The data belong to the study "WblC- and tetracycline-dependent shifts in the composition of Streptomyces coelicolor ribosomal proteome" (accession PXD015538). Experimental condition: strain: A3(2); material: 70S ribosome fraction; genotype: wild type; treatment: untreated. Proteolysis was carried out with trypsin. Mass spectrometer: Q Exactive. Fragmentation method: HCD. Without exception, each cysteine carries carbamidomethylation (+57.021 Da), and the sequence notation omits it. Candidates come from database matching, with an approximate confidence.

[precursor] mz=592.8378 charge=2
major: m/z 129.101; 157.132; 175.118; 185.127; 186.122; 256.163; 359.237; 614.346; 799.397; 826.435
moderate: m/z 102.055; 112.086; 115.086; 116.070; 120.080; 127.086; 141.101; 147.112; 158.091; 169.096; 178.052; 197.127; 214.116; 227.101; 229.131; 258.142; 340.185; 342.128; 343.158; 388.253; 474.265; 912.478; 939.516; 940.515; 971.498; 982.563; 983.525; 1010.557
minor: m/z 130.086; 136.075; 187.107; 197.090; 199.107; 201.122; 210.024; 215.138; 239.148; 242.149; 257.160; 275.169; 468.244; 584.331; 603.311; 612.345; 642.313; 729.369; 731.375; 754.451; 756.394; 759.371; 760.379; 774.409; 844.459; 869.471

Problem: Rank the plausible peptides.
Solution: ALALGREDLAR [firm, 99%]

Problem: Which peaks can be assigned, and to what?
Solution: 102.055 immonium E; 112.086 immonium R-NH3; 157.132 a2; 158.091 y1-NH3; 175.118 y1; 185.127 b2; 229.131 y2-NH3; 242.149 int(ALG); 256.163 b3; 359.237 y3; 474.265 y4; 799.397 y7-NH3; 826.435 b8; 912.478 y8-NH3; 939.516 b9; 982.563 a10; 983.525 y9-NH3; 1010.557 b10